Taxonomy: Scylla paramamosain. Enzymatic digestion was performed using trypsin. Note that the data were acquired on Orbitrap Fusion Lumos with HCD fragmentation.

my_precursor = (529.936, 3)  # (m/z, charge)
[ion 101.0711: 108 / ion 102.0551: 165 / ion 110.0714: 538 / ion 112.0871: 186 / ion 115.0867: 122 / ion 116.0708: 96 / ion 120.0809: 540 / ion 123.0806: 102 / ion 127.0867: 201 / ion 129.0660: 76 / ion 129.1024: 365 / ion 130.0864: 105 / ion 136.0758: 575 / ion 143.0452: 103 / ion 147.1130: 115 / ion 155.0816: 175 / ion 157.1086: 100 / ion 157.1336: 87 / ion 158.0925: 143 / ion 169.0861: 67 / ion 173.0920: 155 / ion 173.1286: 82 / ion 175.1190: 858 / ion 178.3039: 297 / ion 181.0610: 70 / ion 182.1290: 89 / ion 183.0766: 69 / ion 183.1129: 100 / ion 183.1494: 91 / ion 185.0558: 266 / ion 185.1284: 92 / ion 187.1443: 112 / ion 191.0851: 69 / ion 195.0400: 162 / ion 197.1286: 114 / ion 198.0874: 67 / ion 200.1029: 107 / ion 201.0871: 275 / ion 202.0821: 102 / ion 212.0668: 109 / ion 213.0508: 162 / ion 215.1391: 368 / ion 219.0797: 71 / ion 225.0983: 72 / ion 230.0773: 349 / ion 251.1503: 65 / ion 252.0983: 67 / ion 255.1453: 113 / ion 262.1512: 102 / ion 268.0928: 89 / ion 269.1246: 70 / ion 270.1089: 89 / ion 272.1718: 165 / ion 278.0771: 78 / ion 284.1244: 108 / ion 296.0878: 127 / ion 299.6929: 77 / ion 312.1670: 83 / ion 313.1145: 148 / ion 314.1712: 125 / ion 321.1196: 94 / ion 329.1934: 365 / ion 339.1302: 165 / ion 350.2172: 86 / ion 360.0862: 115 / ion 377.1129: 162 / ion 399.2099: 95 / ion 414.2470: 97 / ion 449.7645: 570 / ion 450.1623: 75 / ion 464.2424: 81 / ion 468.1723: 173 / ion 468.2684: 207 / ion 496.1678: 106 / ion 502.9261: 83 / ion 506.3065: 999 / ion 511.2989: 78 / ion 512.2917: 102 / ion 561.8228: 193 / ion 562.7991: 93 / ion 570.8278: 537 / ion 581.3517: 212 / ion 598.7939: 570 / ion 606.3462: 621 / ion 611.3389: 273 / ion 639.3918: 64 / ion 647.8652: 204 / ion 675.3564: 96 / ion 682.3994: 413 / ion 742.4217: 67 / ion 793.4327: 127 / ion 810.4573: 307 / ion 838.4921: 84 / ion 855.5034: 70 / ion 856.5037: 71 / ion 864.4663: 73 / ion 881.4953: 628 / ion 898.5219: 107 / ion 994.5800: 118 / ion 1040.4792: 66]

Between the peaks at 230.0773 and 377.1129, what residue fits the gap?
The gap comes to 147.0356. The residue that fits is methionine (M) with oxidation, residue mass 147.0354.

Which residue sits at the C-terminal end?
R, arginine.

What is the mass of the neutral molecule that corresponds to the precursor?
1586.786 Da, found by subtracting 1.00728 from the m/z and multiplying the difference by 3.

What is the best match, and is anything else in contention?
DNM[Oxidation]AEIAQTLRGPR
Match confidence: near certain

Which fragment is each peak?
Imm-Q (101.0711), Imm-E (102.0551), Imm-R-NH3 (112.0871), internal GP-CO (127.0867), internal GP (155.0816), y1-H2O (157.1086), internal IA-CO (157.1336), y1-NH3 (158.0925), internal AE-CO (173.0920), y1 (175.1190), internal AE-H2O (183.0766), internal IA (185.1284), internal TL-CO (187.1443), internal M[Oxidation]A-CO (191.0851), internal TL-H2O (197.1286), internal AQ (200.1029), internal AE (201.0871), a2 (202.0821), b2-H2O (212.0668), b2-NH3 (213.0508), internal TL (215.1391), internal M[Oxidation]A (219.0797), b2 (230.0773), y2-NH3 (255.1453), y2 (272.1718), y5^2+ (299.6929), y3-NH3 (312.1670), b3-CH4SO (313.1145), internal AEI (314.1712), y3 (329.1934), y6^2+ (350.2172), b3-NH3 (360.0862), b3 (377.1129), y7^2+ (414.2470), y8^2+ (449.7645), y4-NH3 (468.2684), y9^2+ (506.3065), y10-H2O^2+ (561.8228), y10^2+ (570.8278), y5-NH3 (581.3517), y11^2+ (606.3462), y6-NH3 (682.3994), y7-NH3 (810.4573), y8-NH3 (881.4953), y8 (898.5219), y9-NH3 (994.5800)

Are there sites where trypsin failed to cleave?
Number missed: 1, directly after R11.

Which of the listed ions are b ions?
b2 and b3.

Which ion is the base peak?
The ion observed at m/z 506.3065 is y9^2+. It represents the last 9 residues (IAQTLRGPR), charge 2+.

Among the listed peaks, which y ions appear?
y1, y2, y3, y5, y6, y7, y8, y9, y10 and y11.